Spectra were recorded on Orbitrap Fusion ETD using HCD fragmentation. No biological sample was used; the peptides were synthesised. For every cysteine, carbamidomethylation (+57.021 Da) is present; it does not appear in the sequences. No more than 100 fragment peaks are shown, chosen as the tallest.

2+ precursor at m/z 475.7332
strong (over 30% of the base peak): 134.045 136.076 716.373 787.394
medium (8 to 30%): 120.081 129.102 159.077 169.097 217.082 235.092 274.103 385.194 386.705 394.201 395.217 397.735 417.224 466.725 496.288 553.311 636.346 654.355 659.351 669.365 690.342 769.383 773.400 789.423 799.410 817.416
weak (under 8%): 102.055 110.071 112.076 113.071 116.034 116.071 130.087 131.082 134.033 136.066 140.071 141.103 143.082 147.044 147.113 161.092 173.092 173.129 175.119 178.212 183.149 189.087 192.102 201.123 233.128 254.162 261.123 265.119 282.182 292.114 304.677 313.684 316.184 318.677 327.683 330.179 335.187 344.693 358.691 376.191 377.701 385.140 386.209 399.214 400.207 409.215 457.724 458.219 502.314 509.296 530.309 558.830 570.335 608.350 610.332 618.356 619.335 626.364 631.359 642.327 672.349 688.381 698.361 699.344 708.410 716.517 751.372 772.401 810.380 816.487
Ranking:
1. YPRLEGTD [firm, 99%]
Mods: none
Calculated monoisotopic mass: 949.4505 Da
Order not fixed by the main ion series: none
Annotation:
134.045  y1
235.092  y2
292.114  y3
690.342  y6
787.394  y7
394.201  y7^2+
261.123  b2
417.224  b3
530.309  b4
659.351  b5
330.179  b5^2+
716.373  b6
358.691  b6^2+
817.416  b7
409.215  b7^2+
116.034  y1-18
217.082  y2-18
274.103  y3-18
769.383  y7-18
385.194  y7-18^2+
399.214  b3-18
642.327  b5-17
698.361  b6-18
699.344  b6-17
799.410  b7-18
233.128  a2
502.314  a4
631.359  a5
688.381  a6
789.423  a7
466.725  prec-18^2+
131.082  internal GT-28
159.077  internal GT
254.162  internal PR
496.288  internal PRLE
553.311  internal PRLEG
654.355  internal PRLEGT
102.055  immonium E
136.076  immonium Y